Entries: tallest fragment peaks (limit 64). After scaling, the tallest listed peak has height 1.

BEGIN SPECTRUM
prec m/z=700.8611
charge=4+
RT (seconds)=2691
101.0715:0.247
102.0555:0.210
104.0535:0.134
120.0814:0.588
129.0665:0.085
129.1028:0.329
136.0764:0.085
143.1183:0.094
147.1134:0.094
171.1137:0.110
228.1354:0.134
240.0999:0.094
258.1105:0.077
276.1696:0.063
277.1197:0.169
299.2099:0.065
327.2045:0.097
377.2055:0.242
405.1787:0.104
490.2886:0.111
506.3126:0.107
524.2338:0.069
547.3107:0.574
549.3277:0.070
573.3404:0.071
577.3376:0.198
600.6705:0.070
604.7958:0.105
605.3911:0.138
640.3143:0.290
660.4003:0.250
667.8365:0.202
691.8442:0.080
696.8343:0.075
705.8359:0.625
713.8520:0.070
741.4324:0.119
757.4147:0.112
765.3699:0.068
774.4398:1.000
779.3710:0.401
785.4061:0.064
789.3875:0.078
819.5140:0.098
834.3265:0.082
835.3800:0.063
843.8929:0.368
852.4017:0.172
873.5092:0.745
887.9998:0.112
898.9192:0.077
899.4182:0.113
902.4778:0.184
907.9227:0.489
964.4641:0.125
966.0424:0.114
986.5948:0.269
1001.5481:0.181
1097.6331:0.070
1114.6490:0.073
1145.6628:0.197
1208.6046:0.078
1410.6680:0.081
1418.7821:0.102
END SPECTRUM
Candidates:
* KFSTISKDDADAMFEQLVNLGLTEK	99%
Mods: none | Explained intensity: 73% | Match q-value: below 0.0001 | From protein: DNA-directed RNA polymerase subunit Rpo4 (rpoF, Q6M126) | Neutral mass: 2799.415 Da
Matched peaks: 147.11 y1, 377.21 y3, 490.29 y4, 547.31 y5, 660.40 y6, 774.44 y7, 873.51 y8, 986.59 y9, 1114.65 y10, 276.17 b2, 577.34 b5, 604.80 b11++, 640.31 b12++, 1410.67 b13, 705.84 b13++, 779.37 b14++, 843.89 b15++, 907.92 b16++, 964.46 b17++, 129.10 y1-H2O, 757.41 y7-NH3, 1097.63 y10-NH3, 696.83 b13-H2O++, 835.38 b15-NH3++, 898.92 b16-H2O++, 240.10 internal EQ-H2O, 258.11 internal EQ, 277.12 internal FE, 405.18 internal FEQ, 101.07 imm. Q, 102.06 imm. E, 104.05 imm. M, 120.08 imm. F, 899.42 b16-H2O++ isotope
Likely interfering peptide: VAGVVEKPLEMETLVAFLR, charge 3, m/z 701.07; its peaks: 171.11 b2, 228.14 b3, 327.20 b4, 506.31 y4, 819.51 y7, 1418.78 y12

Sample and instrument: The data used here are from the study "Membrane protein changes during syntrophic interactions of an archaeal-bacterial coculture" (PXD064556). Species listed for the study: Nitratidesulfovibrio vulgaris str. Hildenborough and Methanococcus maripaludis S2. Experimental condition: material: whole cells; medium: CCMA medium, anaerobic, 37 °C; time: stationary phase. Protease used: trypsin. Recorded with HCD fragmentation (instrument: Orbitrap Exploris 480).